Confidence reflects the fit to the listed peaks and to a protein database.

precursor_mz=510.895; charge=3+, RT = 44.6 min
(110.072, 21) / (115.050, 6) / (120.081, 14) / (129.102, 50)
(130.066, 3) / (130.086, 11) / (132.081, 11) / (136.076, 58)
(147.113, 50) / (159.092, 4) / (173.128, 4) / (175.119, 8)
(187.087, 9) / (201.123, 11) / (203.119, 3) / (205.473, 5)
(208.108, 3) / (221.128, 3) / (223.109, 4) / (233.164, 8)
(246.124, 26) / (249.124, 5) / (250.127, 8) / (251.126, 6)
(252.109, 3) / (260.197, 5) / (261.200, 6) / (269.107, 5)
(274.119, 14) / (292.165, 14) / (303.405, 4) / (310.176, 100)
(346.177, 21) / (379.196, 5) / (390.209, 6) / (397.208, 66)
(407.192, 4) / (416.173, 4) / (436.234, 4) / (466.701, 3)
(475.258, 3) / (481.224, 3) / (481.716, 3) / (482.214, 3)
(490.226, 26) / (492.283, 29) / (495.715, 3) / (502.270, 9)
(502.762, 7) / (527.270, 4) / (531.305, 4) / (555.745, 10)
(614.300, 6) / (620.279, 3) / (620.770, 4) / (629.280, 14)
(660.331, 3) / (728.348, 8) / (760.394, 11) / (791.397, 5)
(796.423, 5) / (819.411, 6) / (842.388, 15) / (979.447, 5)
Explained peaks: imm H 110.072; imm F 120.081; imm W 159.092; y1 175.119; a2 246.124; b2 274.119; y3 390.209; internal FMH 416.173; y8-H2O++ 481.224; y8-NH3++ 481.716; y8-NH3++ iso1 482.214; y8++ 490.226; y4 527.270; y9++ 555.745; y5 614.300; y10-H2O++ 620.279; y10-NH3++ 620.770; y10++ 629.280; y6 728.348; y7 842.388; y8 979.447
Likeliest peptide: SWFMHNNSHTNR
Probability correct: 0.99
Next best: nothing close
Modifications: none
Chemical formula: C65H91N23O19S
Monoisotopic mass: 1529.6582 Da
Intensity explained: 26%
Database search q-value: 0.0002
Protein: E3 ubiquitin-protein ligase TRIM9 (TRIM9, Q9C026)
Protein positions: 625-636
Taxon: Homo sapiens
Neutral mass: 1529.663 Da

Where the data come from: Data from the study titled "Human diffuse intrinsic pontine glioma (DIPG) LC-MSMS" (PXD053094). Taxon: Homo sapiens. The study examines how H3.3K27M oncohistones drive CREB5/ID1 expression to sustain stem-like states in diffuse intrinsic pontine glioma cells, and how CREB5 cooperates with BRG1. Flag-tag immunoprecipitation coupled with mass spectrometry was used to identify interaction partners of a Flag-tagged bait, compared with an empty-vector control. Enzymatic digestion was performed using trypsin. MS instrument: Q Exactive HF | fragmentation: HCD.